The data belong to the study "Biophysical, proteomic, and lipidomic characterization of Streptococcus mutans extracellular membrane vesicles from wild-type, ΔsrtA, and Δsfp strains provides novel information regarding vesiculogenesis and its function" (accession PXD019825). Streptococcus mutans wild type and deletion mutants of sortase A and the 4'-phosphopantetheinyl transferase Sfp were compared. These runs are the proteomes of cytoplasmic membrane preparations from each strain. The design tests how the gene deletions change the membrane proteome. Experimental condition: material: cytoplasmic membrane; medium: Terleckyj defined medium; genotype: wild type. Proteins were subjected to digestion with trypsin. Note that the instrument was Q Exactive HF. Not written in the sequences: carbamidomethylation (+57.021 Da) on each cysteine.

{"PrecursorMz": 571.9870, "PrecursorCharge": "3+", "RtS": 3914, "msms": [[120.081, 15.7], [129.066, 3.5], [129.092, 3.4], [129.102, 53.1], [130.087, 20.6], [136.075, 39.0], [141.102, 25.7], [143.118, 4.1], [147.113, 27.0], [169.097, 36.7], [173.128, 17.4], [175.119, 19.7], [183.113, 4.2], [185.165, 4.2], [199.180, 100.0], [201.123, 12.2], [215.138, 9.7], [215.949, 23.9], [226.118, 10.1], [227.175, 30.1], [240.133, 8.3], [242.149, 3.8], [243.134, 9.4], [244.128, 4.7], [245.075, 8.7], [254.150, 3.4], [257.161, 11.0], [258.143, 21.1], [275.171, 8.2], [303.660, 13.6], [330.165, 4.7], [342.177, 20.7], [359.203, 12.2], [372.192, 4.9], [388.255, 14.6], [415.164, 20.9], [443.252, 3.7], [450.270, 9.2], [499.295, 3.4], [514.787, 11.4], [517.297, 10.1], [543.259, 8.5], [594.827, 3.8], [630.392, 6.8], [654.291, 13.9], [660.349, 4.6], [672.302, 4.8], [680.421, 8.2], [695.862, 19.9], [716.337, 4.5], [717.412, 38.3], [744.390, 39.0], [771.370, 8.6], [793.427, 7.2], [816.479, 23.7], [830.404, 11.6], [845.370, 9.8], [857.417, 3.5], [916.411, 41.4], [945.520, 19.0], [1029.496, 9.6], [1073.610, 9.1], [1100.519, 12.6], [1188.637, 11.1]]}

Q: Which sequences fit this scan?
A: IIPAMDKEVSLELQK
Est. probability: 0.99

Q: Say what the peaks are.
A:
199.180 a2
129.102 y1-H2O
744.390 y13^2
717.412 y6
169.097 internal PA
227.175 b2
147.113 y1
141.102 internal PA-CO
816.479 y7
258.143 y2-NH3
415.164 internal PAMD
130.087 y1-NH3
695.862 y12^2
945.520 y8
173.128 internal SL-CO
388.255 y3
201.123 internal SL
1188.637 y10
257.161 y2-H2O
517.297 y4
215.138 internal LE-CO
243.134 internal LE
1073.610 y9
543.259 internal PAMDK
275.171 y2
672.302 internal PAMDKE
244.128 internal DK
330.165 internal SLE
660.349 y11^2
183.113 internal SL-H2O
242.149 internal LQ
594.827 y10^2
443.252 internal SLEL
499.295 y4-H2O

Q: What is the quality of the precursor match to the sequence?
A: Against the calculated m/z of 571.9867, the error is +0.5 ppm.